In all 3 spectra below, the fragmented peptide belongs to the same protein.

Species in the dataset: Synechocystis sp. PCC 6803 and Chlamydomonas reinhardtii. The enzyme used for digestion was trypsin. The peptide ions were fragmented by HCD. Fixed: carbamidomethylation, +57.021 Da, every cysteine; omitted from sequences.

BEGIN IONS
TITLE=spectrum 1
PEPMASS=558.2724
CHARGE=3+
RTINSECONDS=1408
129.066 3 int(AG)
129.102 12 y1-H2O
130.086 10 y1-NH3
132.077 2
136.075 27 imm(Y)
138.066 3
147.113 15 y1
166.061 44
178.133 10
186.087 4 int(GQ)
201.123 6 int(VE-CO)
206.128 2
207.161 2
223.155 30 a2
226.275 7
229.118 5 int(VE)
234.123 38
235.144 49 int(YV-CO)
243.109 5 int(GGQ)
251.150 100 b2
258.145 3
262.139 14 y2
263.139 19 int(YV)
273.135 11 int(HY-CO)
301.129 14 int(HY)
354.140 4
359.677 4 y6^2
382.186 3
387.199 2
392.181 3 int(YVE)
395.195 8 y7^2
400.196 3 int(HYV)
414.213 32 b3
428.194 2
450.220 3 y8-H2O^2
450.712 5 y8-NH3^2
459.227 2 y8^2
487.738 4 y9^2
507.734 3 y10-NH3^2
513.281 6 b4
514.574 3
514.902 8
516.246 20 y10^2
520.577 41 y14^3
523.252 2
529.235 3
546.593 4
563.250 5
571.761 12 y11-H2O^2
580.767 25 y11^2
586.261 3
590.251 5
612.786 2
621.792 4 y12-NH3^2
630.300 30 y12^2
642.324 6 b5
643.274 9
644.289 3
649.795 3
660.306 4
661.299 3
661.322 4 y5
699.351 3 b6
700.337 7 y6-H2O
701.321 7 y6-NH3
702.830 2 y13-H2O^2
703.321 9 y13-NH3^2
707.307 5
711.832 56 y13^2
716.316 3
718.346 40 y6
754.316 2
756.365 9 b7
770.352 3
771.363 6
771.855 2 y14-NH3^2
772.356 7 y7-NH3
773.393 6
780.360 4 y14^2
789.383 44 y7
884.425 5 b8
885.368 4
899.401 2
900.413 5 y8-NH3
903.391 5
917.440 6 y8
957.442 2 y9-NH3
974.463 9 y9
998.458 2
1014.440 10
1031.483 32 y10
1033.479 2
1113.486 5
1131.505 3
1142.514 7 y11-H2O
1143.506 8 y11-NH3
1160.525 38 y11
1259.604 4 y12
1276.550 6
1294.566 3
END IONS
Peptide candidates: {"LHYVEGGQAGNREDK": "99%"}

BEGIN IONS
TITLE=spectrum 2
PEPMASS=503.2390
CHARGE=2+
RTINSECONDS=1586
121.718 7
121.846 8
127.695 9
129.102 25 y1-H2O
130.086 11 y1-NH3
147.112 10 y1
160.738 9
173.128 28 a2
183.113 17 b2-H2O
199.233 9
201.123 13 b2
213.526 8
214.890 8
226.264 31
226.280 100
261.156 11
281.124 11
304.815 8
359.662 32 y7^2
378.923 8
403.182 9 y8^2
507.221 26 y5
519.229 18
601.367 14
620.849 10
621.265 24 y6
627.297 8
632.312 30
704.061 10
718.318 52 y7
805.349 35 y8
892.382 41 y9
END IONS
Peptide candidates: {"LSSPNGGMDK": "99%"}

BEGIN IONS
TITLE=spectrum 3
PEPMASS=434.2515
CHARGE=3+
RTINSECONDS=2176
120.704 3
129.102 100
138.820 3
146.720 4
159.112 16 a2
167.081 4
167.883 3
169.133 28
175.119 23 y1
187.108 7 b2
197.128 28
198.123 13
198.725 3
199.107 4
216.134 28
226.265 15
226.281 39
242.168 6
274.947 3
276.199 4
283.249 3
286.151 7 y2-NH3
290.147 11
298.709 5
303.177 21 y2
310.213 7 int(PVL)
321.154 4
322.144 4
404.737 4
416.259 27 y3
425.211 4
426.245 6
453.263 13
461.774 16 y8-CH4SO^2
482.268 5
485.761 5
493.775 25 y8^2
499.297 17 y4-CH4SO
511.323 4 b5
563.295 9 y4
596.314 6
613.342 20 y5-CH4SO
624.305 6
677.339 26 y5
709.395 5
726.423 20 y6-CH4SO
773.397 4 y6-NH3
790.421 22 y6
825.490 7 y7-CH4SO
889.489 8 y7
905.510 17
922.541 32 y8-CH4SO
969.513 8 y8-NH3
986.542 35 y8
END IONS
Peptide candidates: {"VSKPVLNM(ox)LQR": "99%"}

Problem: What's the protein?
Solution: 60S ribosomal protein L7 (CHLRE_12g537800v5, A0A2K3D598, Chlamydomonas reinhardtii).

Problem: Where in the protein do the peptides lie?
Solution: VSKPVLNMLQR (116-126), LSSPNGGMDK (204-213), LHYVEGGQAGNREDK (216-230).

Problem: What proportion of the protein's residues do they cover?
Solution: They cover 36 of 239 residues (15%).